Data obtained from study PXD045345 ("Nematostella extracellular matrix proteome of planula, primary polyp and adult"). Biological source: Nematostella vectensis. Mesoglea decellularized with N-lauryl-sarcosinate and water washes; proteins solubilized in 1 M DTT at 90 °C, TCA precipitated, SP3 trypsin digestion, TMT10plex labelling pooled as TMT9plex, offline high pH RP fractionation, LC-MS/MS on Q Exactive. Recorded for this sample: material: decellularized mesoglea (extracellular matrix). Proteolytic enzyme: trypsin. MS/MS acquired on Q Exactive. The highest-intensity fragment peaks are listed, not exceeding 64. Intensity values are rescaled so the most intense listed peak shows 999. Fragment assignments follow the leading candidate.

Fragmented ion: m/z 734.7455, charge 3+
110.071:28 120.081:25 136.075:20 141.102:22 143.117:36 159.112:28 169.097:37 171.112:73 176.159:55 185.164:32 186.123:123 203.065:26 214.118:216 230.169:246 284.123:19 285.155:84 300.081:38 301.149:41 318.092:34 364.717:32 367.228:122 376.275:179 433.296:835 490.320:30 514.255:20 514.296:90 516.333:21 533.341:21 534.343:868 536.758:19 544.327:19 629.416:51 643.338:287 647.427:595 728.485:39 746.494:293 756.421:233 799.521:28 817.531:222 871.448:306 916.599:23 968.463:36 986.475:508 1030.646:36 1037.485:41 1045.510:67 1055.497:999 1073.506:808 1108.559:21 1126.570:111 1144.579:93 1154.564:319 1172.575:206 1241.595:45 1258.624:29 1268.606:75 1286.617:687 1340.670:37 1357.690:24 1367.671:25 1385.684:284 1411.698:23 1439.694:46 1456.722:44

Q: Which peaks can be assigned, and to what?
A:
y1+ +K[TMT6plex]: 376.275
y2+ +G: 433.296
y3+ +T: 534.343
y4+ +L: 647.427
y5+ +V: 746.494
y6+ +A: 817.531
y7+ +V: 916.599
y8+ +N: 1030.646
b1+ +[TMT6plex]-H: 367.228
b2+ +F: 514.296
b3+ +E: 643.338
b4+ +I: 756.421
b5+ +D: 871.448
b6+ +D: 986.475
b7+ +S: 1073.506
b8+ +V: 1172.575
b9+ +N: 1286.617
b10+ +V: 1385.684
b11+ +A: 1456.722
y3-H2O+: 516.333
y4-H2O+: 629.416
y5-H2O+: 728.485
y6-H2O+: 799.521
b6-H2O+: 968.463
b7-H2O+: 1055.497
b8-H2O+: 1154.564
b9-H2O+: 1268.606
b10-H2O+: 1367.671
b11-NH3+: 1439.694
a7+: 1045.510
a8+: 1144.579
a9+: 1258.624
a10+: 1357.690
VA-CO internal: 143.117
VA internal: 171.112
VN-CO internal: 186.123
DS internal: 203.065
VN internal: 214.118
NVA internal: 285.155
DDS-H2O internal: 300.081
SVN internal: 301.149
DDS internal: 318.092
immonium H: 110.071
immonium F: 120.081
tag ion: 230.169

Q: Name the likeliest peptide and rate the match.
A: [TMT6plex]-HFEIDDSVNVAVLTGK[TMT6plex]
P(correct): 99%
Close rivals: none close

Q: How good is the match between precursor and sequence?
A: The m/z calculates to 734.7439, so the error is +2.2 ppm.

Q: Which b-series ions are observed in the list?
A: b1, b2, b3, b4, b5, b6, b7, b8, b9, b10 and b11.

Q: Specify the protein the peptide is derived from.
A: Uncharacterized protein (NEMVEDRAFT_v1g175175, A7SWZ6), residues 66 to 81.

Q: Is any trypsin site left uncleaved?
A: No missed sites.